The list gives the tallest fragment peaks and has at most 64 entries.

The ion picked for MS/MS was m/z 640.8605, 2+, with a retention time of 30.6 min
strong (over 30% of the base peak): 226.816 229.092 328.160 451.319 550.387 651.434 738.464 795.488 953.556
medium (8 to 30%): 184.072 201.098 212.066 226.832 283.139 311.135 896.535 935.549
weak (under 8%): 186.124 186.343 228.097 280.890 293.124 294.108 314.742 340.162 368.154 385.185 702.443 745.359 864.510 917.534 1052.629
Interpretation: NNVGTGSTVK(+304.21) (secure)
Mods: a TMTpro tag on K10; Elemental formula: C47[13C]7H94N14[15N]2O19; Calculated mass: 1279.7057 Da; Explained intensity: 80%; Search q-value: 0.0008; Measured neutral mass: 1279.706 Da
Peak identities: 451.319 is y1 +K(+304.21), 550.387 is y2 +V, 651.434 is y3 +T, 738.464 is y4 +S, 795.488 is y5 +G, 896.535 is y6 +T, 953.556 is y7 +G, 1052.629 is y8 +V, 229.092 is b2 +NN, 328.160 is b3 +V, 385.185 is b4 +G, 935.549 is y7-H2O, 212.066 is b2-NH3, 311.135 is b3-NH3, 368.154 is b4-NH3, 201.098 is a2

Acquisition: The digestion used trypsin. Instrument used: Orbitrap Fusion Lumos.